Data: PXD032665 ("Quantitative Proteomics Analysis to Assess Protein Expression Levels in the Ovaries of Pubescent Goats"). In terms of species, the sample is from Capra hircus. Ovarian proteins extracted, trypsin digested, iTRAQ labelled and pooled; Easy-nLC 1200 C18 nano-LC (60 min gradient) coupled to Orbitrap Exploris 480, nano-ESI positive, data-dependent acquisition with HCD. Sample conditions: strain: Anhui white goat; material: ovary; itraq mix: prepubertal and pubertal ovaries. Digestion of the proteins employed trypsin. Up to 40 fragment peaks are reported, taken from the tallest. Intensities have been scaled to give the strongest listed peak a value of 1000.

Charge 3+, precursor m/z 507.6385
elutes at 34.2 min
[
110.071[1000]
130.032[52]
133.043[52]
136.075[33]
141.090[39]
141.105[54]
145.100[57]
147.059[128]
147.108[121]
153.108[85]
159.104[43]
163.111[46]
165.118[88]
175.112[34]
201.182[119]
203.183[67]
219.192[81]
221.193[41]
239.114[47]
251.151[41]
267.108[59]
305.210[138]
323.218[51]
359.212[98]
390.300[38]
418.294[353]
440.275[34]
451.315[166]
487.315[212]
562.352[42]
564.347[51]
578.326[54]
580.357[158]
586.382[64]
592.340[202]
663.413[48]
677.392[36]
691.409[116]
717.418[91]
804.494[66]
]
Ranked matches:
* [+304.2054]-LC[+71.0371]VLHEK[+304.2054] (90%)
Modifications: an iTRAQ 8-plex tag on the N-terminus, propionamide on C2 and an iTRAQ 8-plex tag on K7
Calculated monoisotopic mass: 1519.9006 Da
Precursor mass error: -4.5 ppm
Bonds covered: 6 of 6
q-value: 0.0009
Residues whose order the peaks leave open: none
Peak assignments: {"immonium H": 110.071, "b1": 418.294, "b2": 592.340, "y1": 451.315, "y2": 580.357, "intact tag": 305.210, "b3": 691.409, "y3^2+": 359.212, "y3": 717.418, "b4": 804.494, "int. HE": 267.108, "a2": 564.347, "a3": 663.413, "int. HE-28": 239.114, "y2-18": 562.352, "int. LH": 251.151, "a1": 390.300}